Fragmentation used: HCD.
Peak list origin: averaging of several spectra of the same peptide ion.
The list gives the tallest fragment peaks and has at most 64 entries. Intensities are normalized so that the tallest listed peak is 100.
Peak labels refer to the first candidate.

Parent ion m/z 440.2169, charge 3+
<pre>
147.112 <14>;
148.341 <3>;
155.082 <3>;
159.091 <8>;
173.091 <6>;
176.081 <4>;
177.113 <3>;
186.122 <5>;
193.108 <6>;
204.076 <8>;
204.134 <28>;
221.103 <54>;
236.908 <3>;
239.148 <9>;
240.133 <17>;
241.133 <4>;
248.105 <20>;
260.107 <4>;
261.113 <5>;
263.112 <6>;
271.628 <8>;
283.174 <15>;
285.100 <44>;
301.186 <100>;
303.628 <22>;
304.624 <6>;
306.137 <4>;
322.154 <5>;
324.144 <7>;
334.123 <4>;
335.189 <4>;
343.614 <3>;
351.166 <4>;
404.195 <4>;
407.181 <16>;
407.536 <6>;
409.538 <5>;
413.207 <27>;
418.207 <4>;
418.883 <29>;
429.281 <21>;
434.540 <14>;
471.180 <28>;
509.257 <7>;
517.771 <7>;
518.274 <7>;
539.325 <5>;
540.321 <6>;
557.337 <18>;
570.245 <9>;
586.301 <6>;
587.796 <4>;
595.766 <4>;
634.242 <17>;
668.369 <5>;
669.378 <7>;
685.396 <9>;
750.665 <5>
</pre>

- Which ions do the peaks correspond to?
  147.112 (y1), 204.134 (y2), 301.186 (y3), 429.281 (y4), 557.337 (y5), 685.396 (y6), 517.771 (y8^2), 586.301 (y9^2), 285.100 (b2), 471.180 (b3), 634.242 (b4), 186.122 (y2-H2O), 283.174 (y3-H2O), 668.369 (y6-NH3), 509.257 (y8-NH3^2), 221.103 (b2-CH4SO), 407.181 (b3-CH4SO), 570.245 (b4-CH4SO), 418.883 (parent-CH4SO^3), 434.540 (parent-NH3^3), 155.082 (internal PG), 324.144 (internal HW), 159.091 (W immonium), 518.274 (y8^2+i)

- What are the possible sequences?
  M(+15.99)HWYQQKPGK [probable]; or MH(+15.99)WYQQKPGK [unlikely]

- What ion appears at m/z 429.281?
  The peak at m/z 429.281 is the ion y4, which here means the last 4 residues (KPGK), charge 1+.

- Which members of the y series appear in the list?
  y1, y2, y3, y4, y5, y6, y8 and y9.